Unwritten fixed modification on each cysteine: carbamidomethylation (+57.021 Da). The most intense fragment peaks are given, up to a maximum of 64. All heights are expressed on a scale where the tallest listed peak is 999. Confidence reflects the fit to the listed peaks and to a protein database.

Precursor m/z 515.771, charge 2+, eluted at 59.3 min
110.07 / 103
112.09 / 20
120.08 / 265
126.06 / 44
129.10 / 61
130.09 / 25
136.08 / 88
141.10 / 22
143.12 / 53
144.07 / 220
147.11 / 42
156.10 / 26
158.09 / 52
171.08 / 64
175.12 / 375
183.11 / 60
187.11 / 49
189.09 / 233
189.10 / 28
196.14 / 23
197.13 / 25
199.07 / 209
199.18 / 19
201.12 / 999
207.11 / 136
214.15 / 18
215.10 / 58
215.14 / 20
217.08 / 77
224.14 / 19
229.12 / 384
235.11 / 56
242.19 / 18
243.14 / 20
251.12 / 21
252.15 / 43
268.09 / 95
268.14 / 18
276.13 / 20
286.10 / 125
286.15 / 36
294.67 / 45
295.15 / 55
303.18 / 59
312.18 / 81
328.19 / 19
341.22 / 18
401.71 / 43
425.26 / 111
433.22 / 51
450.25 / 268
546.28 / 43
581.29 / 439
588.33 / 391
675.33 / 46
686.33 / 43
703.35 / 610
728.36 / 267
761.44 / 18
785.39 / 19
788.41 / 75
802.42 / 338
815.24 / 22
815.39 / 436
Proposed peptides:
- DLVDYLHR 0.99
Modifications: none
Calculated mass: 1029.5243 Da
Observed mass: 1029.527 Da
Termini: one end was not made by the enzyme
Stretches of unproven order: D1-L2
Assignments: 110.07 imm H, 112.09 imm R-NH3, 136.08 imm Y, 158.09 y1-NH3, 175.12 y1, 187.11 int(VD-CO), 201.12 a2, 215.10 int(VD), 229.12 b2, 294.67 y4++, 295.15 y2-NH3, 312.18 y2, 328.19 b3, 401.71 y6++, 425.26 y3, 588.33 y4, 686.33 y5-NH3, 703.35 y5, 785.39 y6-NH3, 802.42 y6

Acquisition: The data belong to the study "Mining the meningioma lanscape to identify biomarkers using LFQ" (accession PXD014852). The material is from Homo sapiens. Label-free global proteomics of surgically resected meningioma tissue and non-tumor controls (dura and arachnoid mater) from individual patients, analysed by WHO grade and radiological parameters to find prognostic markers. This deposit contains a single run from a meningioma tissue sample. Proteins were cut into peptides with trypsin. Instrument: Q Exactive; fragmentation: HCD.